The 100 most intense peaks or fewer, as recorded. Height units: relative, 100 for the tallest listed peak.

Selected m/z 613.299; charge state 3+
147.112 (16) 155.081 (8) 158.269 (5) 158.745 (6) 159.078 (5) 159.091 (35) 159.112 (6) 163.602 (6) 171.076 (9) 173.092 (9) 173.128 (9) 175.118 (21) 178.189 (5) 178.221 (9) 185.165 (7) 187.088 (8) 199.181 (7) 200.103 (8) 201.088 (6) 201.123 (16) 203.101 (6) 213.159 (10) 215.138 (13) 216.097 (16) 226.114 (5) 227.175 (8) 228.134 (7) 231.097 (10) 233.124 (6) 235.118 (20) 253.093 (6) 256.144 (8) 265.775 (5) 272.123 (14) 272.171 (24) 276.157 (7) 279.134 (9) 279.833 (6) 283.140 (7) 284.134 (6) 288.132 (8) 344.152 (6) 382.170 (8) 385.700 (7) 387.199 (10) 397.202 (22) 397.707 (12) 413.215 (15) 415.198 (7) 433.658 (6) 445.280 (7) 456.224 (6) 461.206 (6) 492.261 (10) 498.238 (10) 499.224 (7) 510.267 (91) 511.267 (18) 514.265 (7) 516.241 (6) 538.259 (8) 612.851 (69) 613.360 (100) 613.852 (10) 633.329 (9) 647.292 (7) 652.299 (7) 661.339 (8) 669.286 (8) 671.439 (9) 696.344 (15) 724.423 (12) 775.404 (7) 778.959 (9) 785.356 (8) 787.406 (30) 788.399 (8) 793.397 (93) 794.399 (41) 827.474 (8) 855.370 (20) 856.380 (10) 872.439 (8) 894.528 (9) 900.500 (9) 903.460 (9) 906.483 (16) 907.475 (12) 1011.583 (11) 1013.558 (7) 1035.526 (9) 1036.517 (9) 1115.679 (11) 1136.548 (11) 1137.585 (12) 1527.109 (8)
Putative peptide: SGAQATWTELPWPHEK - firm, 99%
Modified residues: none; Formula: C84H120N22O25; Theoretical neutral mass: 1836.8795 Da; Share of listed intensity explained: 35%; Bond coverage: 12 of 15; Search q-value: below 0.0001; From protein: Hemopexin (HPX, P02790); Taxon: Homo sapiens; Neutral mass: 1836.875 Da; Stretches of unproven order: S1-A3, W7-T8
Annotation: y1 147.112; W immonium 159.091; b3 216.097; y2 276.157; b4 344.152; a5 387.199; y6²⁺ 397.202; y6²⁺ iso1 397.707; y3 413.215; b5 415.198; y4-H2O 492.261; y4 510.267; y4 iso1 511.267; b6 516.241; PWPHE internal 647.292; y5 696.344; b8-H2O 785.356; y6 793.397; y6 iso1 794.399; y7 906.483; y8 1035.526

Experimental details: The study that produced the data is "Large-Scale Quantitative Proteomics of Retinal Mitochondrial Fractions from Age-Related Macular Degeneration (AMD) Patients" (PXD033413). Source organism: Homo sapiens. The proteins underwent trypsin digestion. The peptides were measured on Orbitrap Fusion Lumos.